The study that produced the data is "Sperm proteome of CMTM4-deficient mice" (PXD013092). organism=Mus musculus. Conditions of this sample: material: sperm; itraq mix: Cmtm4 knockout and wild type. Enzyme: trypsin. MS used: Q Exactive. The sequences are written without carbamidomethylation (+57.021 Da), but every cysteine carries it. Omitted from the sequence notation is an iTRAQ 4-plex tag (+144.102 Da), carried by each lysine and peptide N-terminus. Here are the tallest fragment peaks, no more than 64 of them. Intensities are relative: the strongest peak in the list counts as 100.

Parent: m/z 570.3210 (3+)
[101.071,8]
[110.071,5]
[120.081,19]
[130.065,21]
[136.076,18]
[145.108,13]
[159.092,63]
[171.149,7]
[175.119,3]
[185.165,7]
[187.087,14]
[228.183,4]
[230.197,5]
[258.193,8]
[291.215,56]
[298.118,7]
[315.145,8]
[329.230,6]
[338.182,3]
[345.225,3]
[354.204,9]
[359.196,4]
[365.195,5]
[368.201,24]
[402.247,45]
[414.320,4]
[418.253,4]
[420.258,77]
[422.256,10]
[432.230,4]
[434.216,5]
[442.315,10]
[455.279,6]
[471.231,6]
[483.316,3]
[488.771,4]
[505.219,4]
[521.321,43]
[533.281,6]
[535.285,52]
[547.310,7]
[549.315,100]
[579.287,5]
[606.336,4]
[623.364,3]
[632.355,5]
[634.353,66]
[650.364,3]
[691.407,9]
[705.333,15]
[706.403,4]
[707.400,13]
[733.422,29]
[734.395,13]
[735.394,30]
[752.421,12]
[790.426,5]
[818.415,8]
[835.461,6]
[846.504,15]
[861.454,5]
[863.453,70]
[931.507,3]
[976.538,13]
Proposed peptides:
1. LSGFWQLVVDEK, confident
PTMs: only the fixed ones; Chemical formula: C75[13C]6H125N17[15N]2O21; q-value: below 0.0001; Measured neutral mass: 1707.941 Da; Order not fixed by the main ion series: none
Ion assignments:
549.315	b4
420.258	y2
863.453	b6
634.353	y4
159.092	Imm-W
291.215	y1
535.285	y3
402.247	b3
521.321	a4
735.394	b5
733.422	y5
120.081	Imm-F
846.504	y6
145.108	whole tag
976.538	b7
707.400	a5
258.193	b1
315.145	internal WQ
101.071	Imm-Q
835.461	a6
230.197	a1
345.225	b2